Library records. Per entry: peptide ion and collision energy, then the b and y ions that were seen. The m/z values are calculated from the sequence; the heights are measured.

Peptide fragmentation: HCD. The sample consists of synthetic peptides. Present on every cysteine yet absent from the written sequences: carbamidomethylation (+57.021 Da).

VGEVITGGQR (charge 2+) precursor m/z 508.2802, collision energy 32
157.097: 24 (b2)
175.119: 4 (y1)
286.140: 68 (b3)
316.180: 2 (y6^2)
360.199: 5 (y3)
385.208: 21 (b4)
417.220: 34 (y4)
498.292: 2 (b5)
518.268: 95 (y5)
631.352: 100 (y6)
730.421: 41 (y7)
859.463: 14 (y8)
916.485: 40 (y9)

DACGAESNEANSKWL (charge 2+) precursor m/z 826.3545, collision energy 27
132.102: 6 (y1)
187.071: 33 (b2)
318.181: 100 (y2)
347.102: 81 (b3)
404.123: 48 (b4)
446.276: 44 (y3)
475.161: 70 (b5)
533.308: 50 (y4)
604.203: 35 (b6)
647.351: 37 (y5)
667.768: 22 (b13^2)
691.235: 13 (b7)
718.388: 41 (y6)
733.322: 43 (y13^2)
760.807: 6 (b14^2)
805.278: 7 (b8)
847.431: 22 (y7)
934.321: 27 (b9)
961.474: 24 (y8)
1005.358: 16 (b10)
1048.506: 73 (y9)
1119.401: 8 (b11)
1177.548: 58 (y10)
1206.433: 13 (b12)
1248.585: 18 (y11)
1305.607: 50 (y12)
1334.528: 10 (b13)

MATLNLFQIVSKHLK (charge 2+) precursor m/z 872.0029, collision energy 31
147.113: 15 (y1)
203.085: 25 (b2)
260.197: 25 (y2)
304.133: 55 (b3)
397.256: 56 (y3)
417.217: 12 (b4)
525.351: 15 (y4)
531.260: 18 (b5)
612.383: 46 (y5)
644.344: 31 (b6)
663.898: 19 (y11^2)
711.451: 47 (y6)
720.440: 22 (y12^2)
770.964: 27 (y13^2)
798.950: 14 (b14^2)
824.535: 34 (y7)
952.594: 53 (y8)
1099.662: 100 (y9)
1212.746: 47 (y10)
1326.789: 60 (y11)

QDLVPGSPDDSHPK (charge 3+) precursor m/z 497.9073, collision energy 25
147.113: 2 (y1)
244.093: 5 (b2)
244.166: 19 (y2)
357.177: 13 (b3)
398.185: 100 (y7^2)
441.701: 9 (y8^2)
456.245: 20 (b4)
468.257: 5 (y4)
470.212: 1 (y9^2)
518.738: 88 (y10^2)
568.273: 6 (y11^2)
583.283: 7 (y5)
610.320: 4 (b6)
624.815: 2 (y12^2)
697.352: 7 (b7)
698.310: 11 (y6)
795.363: 30 (y7)
882.395: 2 (y8)
939.417: 4 (y9)
1036.469: 2 (y10)

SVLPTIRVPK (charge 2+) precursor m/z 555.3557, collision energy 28
187.108: 47 (b2)
244.166: 7 (y2)
300.192: 13 (b3)
405.763: 90 (y7^2)
462.305: 48 (y8^2)
499.335: 3 (y4)
612.419: 3 (y5)
713.467: 8 (y6)
767.477: 1 (b7)
810.520: 100 (y7)
866.546: 4 (b8)
923.604: 11 (y8)